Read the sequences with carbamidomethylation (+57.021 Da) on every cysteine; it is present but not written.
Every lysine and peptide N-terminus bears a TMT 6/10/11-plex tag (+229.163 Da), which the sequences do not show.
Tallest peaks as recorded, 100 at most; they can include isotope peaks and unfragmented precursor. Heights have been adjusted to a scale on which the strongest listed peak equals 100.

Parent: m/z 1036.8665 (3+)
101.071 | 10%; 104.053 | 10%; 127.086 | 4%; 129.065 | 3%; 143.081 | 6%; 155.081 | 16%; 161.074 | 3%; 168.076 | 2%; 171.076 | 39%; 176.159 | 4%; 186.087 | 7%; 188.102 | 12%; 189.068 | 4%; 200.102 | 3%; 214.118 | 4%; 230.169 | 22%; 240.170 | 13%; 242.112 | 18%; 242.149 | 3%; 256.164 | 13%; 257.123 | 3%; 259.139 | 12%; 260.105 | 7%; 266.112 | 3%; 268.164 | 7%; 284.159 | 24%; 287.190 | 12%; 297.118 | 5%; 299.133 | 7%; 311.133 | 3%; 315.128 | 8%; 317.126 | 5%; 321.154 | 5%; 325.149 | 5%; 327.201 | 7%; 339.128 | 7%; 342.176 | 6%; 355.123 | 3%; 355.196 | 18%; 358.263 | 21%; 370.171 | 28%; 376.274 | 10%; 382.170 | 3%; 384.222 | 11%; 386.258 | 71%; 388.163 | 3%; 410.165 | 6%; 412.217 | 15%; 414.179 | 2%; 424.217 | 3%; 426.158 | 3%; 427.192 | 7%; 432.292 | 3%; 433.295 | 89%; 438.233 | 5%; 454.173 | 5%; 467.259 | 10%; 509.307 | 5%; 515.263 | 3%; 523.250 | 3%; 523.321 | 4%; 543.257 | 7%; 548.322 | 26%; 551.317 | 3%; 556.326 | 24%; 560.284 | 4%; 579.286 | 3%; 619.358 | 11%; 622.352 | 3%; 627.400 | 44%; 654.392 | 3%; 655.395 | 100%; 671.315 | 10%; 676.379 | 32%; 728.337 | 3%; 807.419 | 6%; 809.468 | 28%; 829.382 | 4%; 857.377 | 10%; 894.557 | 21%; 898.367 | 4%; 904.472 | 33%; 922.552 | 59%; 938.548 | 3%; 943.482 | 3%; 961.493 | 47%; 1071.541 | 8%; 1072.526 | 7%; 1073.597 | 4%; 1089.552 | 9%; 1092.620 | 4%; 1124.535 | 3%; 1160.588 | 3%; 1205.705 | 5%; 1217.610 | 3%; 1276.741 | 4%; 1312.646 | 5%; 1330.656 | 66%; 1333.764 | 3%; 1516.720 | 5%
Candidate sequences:
  GVP[Oxidation]GVPGIP[Oxidation]GLAGMQGEP[Oxidation]GAQGPMGADGK (likely)
Neutral mass: 3107.578 Da
Fragment assignments:
  101.071 Q immonium
  104.053 M immonium
  127.086 int. PG-CO
  129.065 int. AG
  143.081 int. P[Oxidation]G-CO
  155.081 int. PG
  161.074 int. GM-CO
  171.076 int. P[Oxidation]G
  186.087 int. QG
  189.068 int. GM
  200.102 int. AQ
  230.169 whole tag
  242.112 int. P[Oxidation]GA
  242.149 int. GLA
  257.123 int. GAQ
  260.105 int. MQ
  268.164 int. PGI
  284.159 int. GIP[Oxidation]
  287.190 b1
  297.118 int. QGE-H2O
  315.128 int. QGE
  317.126 int. GMQ
  355.196 int. P[Oxidation]GLA
  358.263 a2
  370.171 int. P[Oxidation]GAQ
  376.274 y1
  386.258 b2
  388.163 int. AGMQ
  412.217 int. P[Oxidation]GLAG
  414.179 int. QGPM
  424.217 int. P[Oxidation]GVPG
  427.192 int. P[Oxidation]GAQG
  433.295 y2
  438.233 int. PGIP[Oxidation]G
  543.257 int. P[Oxidation]GLAGM
  548.322 y3
  551.317 int. PGIP[Oxidation]GL
  556.326 b4
  619.358 y4
  627.400 a5
  655.395 b5
  676.379 y5
  807.419 y6
  809.468 b7
  894.557 a8
  904.472 y7
  922.552 b8
  943.482 y8-H2O
  961.493 y8
  1071.541 y9-H2O
  1072.526 y9-NH3
  1089.552 y9
  1092.620 b10
  1160.588 y10
  1205.705 b11
  1217.610 y11
  1276.741 b12
  1312.646 y12-H2O
  1330.656 y12
  1333.764 b13
  1516.720 y14

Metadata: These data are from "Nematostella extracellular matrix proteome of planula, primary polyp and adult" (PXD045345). The sample was sourced from Nematostella vectensis. Enzyme used for proteolysis: trypsin. Mass spectrometer: Q Exactive.